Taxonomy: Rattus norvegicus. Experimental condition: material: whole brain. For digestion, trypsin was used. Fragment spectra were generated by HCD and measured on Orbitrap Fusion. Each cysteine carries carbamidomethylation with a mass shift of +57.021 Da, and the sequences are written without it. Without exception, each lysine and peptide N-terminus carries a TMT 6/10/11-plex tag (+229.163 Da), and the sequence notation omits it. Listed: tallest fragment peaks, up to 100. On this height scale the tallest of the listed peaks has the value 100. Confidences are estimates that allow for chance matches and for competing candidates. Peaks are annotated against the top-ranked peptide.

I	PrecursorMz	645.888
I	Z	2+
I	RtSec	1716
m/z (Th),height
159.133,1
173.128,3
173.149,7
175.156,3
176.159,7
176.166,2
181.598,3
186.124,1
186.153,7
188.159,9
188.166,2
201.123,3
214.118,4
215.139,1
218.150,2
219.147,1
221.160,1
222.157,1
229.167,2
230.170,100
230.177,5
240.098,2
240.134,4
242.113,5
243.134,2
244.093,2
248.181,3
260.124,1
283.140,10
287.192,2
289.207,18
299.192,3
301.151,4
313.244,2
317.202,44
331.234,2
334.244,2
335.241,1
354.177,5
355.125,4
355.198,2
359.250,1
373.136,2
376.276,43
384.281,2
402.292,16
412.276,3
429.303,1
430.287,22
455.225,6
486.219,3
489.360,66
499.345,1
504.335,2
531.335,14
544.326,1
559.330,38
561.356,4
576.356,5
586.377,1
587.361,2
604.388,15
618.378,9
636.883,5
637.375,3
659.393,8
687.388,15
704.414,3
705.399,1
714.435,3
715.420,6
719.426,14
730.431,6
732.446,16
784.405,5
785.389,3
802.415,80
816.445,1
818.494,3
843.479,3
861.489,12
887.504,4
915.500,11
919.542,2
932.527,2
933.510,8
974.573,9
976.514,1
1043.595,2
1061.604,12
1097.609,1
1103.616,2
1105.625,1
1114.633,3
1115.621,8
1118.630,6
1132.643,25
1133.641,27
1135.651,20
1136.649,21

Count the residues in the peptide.
The peptide is 7 residues long.

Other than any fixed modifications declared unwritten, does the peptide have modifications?
None.

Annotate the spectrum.
215.139  internal-LE-CO
230.170  whole tag
243.134  internal-LE
244.093  internal-QD
289.207  a(1)
317.202  b(1)
355.125  internal-EQD-H2O
359.250  y(1)-NH3
373.136  internal-EQD
376.276  y(1)
402.292  a(2)
412.276  b(2)-H2O
430.287  b(2)
486.219  internal-LEQD
489.360  y(2)
531.335  a(3)
559.330  b(3)
586.377  y(3)-H2O
587.361  y(3)-NH3
604.388  y(3)
636.883  prec-H2O++
637.375  prec-NH3++
659.393  a(4)
687.388  b(4)
714.435  y(4)-H2O
715.420  y(4)-NH3
732.446  y(4)
784.405  b(5)-H2O
785.389  b(5)-NH3
802.415  b(5)
843.479  y(5)-H2O
861.489  y(5)
887.504  a(6)
915.500  b(6)
974.573  y(6)

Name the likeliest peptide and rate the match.
SLEQDLK, high

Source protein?
Microtubule crosslinking factor 1 (Mtcl1, A0A8I6AVZ7), residues 412 to 418; the same sequence is also encoded elsewhere (other genes: 1).